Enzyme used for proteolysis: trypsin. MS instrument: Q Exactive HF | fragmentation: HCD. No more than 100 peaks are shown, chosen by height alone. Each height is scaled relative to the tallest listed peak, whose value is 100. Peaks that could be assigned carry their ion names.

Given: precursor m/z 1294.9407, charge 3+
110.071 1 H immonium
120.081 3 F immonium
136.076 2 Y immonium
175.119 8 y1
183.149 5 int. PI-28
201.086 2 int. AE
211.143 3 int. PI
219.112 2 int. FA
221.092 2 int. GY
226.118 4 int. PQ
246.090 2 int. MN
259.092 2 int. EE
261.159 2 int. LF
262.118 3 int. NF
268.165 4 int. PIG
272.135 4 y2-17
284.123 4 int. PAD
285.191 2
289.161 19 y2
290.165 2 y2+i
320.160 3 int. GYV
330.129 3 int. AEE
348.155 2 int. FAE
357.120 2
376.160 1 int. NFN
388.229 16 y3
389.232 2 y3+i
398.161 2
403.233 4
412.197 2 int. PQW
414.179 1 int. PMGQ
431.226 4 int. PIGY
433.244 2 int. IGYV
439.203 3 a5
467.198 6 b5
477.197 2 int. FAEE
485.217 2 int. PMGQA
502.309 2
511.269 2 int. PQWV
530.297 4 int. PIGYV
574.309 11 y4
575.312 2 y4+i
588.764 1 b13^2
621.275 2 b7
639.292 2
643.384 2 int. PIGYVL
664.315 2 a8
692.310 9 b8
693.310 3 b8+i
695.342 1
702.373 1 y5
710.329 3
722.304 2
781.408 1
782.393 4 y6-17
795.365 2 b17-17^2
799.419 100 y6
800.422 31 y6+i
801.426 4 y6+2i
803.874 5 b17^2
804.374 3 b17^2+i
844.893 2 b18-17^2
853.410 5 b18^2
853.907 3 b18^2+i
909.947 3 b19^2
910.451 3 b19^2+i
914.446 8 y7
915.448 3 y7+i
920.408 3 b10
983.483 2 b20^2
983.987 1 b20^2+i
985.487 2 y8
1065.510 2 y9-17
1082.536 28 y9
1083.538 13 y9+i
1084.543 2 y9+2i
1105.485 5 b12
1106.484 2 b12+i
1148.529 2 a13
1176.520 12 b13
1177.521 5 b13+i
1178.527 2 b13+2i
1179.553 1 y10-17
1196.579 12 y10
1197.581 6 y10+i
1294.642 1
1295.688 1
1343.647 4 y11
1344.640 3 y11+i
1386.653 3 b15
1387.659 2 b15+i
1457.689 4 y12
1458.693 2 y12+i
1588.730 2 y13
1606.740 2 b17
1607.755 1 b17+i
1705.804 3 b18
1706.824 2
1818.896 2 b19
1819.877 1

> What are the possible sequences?
ANSGHPGAPMGQAPIGYVLFAEEMNFNPADPQWVNR (confident, 99%)